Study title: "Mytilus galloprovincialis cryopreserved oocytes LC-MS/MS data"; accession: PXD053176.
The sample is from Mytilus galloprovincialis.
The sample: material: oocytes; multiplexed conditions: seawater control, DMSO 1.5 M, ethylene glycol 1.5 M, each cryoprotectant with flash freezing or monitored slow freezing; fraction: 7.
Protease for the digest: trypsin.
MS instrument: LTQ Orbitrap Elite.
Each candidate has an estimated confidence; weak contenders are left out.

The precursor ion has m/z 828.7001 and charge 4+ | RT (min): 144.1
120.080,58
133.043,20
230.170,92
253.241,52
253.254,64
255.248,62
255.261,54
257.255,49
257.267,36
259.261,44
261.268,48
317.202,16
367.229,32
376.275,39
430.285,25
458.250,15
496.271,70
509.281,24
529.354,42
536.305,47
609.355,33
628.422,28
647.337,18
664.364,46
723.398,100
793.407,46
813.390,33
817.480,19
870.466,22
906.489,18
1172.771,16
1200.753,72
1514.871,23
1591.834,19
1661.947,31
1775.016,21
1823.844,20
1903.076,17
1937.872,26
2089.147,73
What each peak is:
ion	m/z
y1 +K(tmt)	376.28
y2 +C(cam)	536.31
y3 +Q	664.36
y4 +E	793.41
y5 +L	906.49
b1 +(tmt)-S	317.20
b2 +I	430.29
b3 +V	529.35
b4 +V	628.42
b11	1514.87
b12 +F	1661.95
b13 +I	1775.02
b15 +AG	1903.08
b17 +AD	2089.15
y3-NH3	647.34
imm(F)	120.08
imm(C(cam))	133.04
tag ion	230.17
Putative peptide: (tmt)-SIVVASGK(tmt)PGC(cam)FIAGADIGM(ox)LEQC(cam)K(tmt), probability 0.99
Monoisotopic mass: 3310.7696 Da | Backbone bonds with an ion: 14 of 24 | Protein: Trifunctional enzyme subunit alpha, mitochondrial (MGAL_10B033388, A0A8B6CMG1) | Position in protein: 86-110 | Cleavage: one end was not made by the enzyme